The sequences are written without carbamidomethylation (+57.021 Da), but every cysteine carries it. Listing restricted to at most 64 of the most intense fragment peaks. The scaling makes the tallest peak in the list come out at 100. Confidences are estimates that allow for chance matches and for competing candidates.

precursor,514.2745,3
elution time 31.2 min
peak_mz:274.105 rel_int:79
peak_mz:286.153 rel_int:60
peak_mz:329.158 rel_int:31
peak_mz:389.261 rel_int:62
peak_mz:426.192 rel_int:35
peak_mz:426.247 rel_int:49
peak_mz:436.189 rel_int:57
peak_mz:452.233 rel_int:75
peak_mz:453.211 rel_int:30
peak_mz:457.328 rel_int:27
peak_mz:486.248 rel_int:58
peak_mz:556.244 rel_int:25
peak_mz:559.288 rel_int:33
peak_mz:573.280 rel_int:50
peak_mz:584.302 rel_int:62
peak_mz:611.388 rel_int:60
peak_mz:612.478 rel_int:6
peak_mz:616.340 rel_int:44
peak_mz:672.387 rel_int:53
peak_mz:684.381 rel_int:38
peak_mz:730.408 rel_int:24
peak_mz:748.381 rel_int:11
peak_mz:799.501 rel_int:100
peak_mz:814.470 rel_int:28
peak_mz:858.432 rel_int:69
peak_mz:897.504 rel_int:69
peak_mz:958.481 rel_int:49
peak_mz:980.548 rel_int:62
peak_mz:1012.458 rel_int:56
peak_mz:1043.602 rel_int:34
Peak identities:
286.153  y3-NH3+
453.211  b5-H2O+
559.288  y7+
584.302  b6+
672.387  y8+
858.432  y10+
Top hit: EAQAALVGELGGAAGAR
Certainty: 0.90
Elemental formula: C64H109N21O23
Theoretical neutral mass: 1539.8005 Da
Precursor mass error: +0.7 ppm
Protein match: Tr-type G domain-containing protein (CHLRE_11g467553v5, A0A2K3D792)
Protein positions: 499-515
Neutral mass: 1539.802 Da
Order taken from the database: E1-L6, G8-E9, G11-R17

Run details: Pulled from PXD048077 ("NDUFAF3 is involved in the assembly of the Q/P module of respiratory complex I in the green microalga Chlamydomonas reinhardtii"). Organism of origin: Chlamydomonas reinhardtii. Recorded for this sample: material: purified mitochondria; extract: immunoprecipitation eluate. The digesting enzyme was trypsin. The spectra were recorded on Q Exactive.